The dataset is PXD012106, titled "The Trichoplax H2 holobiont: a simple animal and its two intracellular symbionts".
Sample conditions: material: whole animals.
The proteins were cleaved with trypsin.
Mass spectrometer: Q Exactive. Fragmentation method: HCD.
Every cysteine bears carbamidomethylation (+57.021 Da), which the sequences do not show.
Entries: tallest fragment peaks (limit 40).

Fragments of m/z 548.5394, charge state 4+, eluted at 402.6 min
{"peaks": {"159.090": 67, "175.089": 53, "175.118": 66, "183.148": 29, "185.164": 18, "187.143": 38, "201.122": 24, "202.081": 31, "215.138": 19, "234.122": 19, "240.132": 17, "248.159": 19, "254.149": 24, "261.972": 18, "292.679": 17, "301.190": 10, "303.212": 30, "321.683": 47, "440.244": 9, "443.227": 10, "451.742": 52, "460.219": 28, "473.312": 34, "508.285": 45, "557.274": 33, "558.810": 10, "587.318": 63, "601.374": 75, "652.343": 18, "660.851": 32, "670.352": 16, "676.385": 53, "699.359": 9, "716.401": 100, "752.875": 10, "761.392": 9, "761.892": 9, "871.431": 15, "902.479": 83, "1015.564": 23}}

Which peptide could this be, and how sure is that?
AMKEPISNFGTLWDQGIKR
Match probability: 99%
Also possible: none in contention

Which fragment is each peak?
175.12 y1 | 303.21 y2 | 473.31 y4 | 601.37 y5 | 301.19 y5++ | 716.40 y6 | 902.48 y7 | 451.74 y7++ | 1015.56 y8 | 508.29 y8++ | 558.81 y9++ | 587.32 y10++ | 660.85 y11++ | 761.39 y13++ | 460.22 b4 | 557.27 b5 | 670.35 b6 | 871.43 b8 | 292.68 y5-NH3++ | 443.23 y7-NH3++ | 752.88 y13-NH3++ | 652.34 b6-H2O | 175.09 a2 | 187.14 int. TL-CO | 201.12 int. IS | 202.08 int. SN | 215.14 int. TL | 159.09 immonium W | 761.89 y13++ iso1

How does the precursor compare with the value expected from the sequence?
The m/z calculates to 548.5387, so the error is +1.3 ppm.